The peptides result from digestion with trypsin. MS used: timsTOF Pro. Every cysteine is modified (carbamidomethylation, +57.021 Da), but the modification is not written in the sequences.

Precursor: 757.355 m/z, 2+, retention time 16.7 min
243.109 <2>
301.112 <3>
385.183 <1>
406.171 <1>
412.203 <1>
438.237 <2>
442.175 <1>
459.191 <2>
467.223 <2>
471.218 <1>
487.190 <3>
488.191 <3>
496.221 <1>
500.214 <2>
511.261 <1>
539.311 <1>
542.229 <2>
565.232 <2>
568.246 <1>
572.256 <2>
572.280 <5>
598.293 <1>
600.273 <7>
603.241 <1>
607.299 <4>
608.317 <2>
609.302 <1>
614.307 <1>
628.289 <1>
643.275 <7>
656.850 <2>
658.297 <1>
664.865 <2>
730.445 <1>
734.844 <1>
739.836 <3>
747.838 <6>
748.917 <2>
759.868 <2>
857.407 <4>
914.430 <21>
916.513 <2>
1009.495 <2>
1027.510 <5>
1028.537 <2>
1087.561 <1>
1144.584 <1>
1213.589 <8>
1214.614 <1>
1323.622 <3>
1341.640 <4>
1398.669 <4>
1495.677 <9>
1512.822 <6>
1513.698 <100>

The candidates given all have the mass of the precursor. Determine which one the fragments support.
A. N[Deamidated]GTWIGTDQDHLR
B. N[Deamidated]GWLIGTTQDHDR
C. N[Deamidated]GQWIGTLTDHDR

Answer: C, N[Deamidated]GQWIGTLTDHDR. Compare the matched b and y ions: 3 for A, 3 for B and 12 for C.

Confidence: 0.99
Fragment annotation:
301.112	b_3
467.223	internal LTDH
487.190	b_4
542.229	y_4
572.280	a_5
598.293	y_10-H2O^2
600.273	b_5
607.299	y_10^2
643.275	y_5
857.407	y_7
914.430	y_8
1009.495	y_9-H2O
1027.510	y_9
1213.589	y_10
1341.640	y_11
1398.669	y_12
1513.698	parent